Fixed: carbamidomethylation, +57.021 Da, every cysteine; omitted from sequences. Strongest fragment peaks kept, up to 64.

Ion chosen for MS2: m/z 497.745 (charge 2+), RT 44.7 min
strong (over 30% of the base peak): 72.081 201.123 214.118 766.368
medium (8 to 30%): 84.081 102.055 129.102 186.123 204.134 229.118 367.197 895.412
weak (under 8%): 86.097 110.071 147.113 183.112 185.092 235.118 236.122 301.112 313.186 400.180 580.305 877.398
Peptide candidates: {"VEGENVYGK": "99%"}
Modifications: none
Theoretical neutral mass: 993.4767 Da
Explained intensity: 96%
Bonds covered: 6 of 8
Protein: Peptide chain release factor 1 (prfA, Q88PW5)
Stretches of unproven order: G3-E4, N5-V6
Peaks accounted for: immonium V 72.08, a2 201.12, y7 766.37, int NV 214.12, b2 229.12, y3 367.20, y2-H2O 186.12, y8 895.41, y1-H2O 129.10, y2 204.13, immonium E 102.06, immonium K-NH3 84.08, int GENV 400.18, y1 147.11, y5 580.31, int GEN 301.11, y8-H2O 877.40

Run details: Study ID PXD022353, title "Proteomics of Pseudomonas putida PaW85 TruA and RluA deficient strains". The material is from Pseudomonas putida KT2440. Conditions of this sample: strain: PaW85 (KT2440 isogenic); material: whole cells; genotype: rluA deletion; medium: M9 glucose + casamino acids; time: mid-log phase. The digesting enzyme was trypsin. The instrument used was LTQ Orbitrap XL.